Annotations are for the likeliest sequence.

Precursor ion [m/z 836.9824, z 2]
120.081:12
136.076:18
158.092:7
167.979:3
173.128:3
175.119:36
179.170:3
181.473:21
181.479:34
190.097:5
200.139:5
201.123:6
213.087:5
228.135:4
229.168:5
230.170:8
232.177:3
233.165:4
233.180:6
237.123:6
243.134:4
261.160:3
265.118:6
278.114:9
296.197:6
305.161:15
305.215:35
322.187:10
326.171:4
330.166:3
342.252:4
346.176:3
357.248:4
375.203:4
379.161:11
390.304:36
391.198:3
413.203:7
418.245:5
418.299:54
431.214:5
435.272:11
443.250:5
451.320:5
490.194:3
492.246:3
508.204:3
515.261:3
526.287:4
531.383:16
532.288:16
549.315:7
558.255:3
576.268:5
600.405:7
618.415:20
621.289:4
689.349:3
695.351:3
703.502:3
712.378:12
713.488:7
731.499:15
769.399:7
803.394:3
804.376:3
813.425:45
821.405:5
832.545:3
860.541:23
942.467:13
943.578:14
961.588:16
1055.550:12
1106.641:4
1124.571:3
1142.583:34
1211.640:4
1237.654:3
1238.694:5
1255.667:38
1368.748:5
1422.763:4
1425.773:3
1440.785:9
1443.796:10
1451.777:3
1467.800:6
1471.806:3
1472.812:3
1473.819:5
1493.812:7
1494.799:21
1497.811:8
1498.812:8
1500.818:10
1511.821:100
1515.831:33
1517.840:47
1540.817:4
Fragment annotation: [(120.081, "F immonium"), (136.076, "Y immonium"), (158.092, "y1-NH3"), (173.128, "int IS-CO"), (175.119, "y1"), (200.139, "int NL-CO"), (201.123, "int IS"), (228.135, "int NL"), (233.165, "int LF-CO"), (237.123, "int TY-CO"), (243.134, "int LE"), (261.160, "int LF"), (265.118, "int TY"), (278.114, "int YN"), (305.161, "y2-NH3"), (305.215, "cleaved tag"), (322.187, "y2"), (330.166, "int SLE"), (375.203, "int NLF"), (379.161, "int TYN"), (390.304, "a1"), (391.198, "int YNL"), (418.245, "y3-NH3"), (418.299, "b1"), (431.214, "int SLET"), (435.272, "y3"), (443.250, "int ISLE"), (492.246, "int TYNL"), (508.204, "int ETYN"), (531.383, "b2"), (532.288, "y4-NH3"), (549.315, "y4"), (600.405, "b3-H2O"), (618.415, "b3"), (695.351, "y5-NH3"), (703.502, "a4"), (712.378, "y5"), (713.488, "b4-H2O"), (731.499, "b4"), (813.425, "y6"), (832.545, "a5"), (860.541, "b5"), (942.467, "y7"), (943.578, "b6-H2O"), (961.588, "b6"), (1055.550, "y8"), (1106.641, "b7-H2O"), (1124.571, "y9-H2O"), (1142.583, "y9"), (1237.654, "y10-H2O"), (1238.694, "b8"), (1255.667, "y10")]
Assignment: (tmtpro)-IISLETYNLFR
P(correct): 0.99
Modified residues: a TMTpro tag on the N-terminus; Monoisotopic mass: 1671.9520 Da; Cleavages seen: 10 of 10; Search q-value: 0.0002; From protein: Plectin (Plec, Q9QXS1); Position in protein: 3801-3811; Measured neutral mass: 1671.950 Da

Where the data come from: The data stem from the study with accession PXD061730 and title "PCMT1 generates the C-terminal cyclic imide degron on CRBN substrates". Species in the dataset: Homo sapiens and Mus musculus. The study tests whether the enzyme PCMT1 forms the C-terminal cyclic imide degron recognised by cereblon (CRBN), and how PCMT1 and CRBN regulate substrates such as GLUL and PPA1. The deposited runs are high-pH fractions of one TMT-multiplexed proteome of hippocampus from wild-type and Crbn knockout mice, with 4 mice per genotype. Recorded for this sample: run type: fraction series; material: hippocampus; tmt channels: wild type and Crbn knockout mice (4 each); fraction: 10. Cleavage enzyme: trypsin. Spectra were recorded on Orbitrap Eclipse using HCD fragmentation.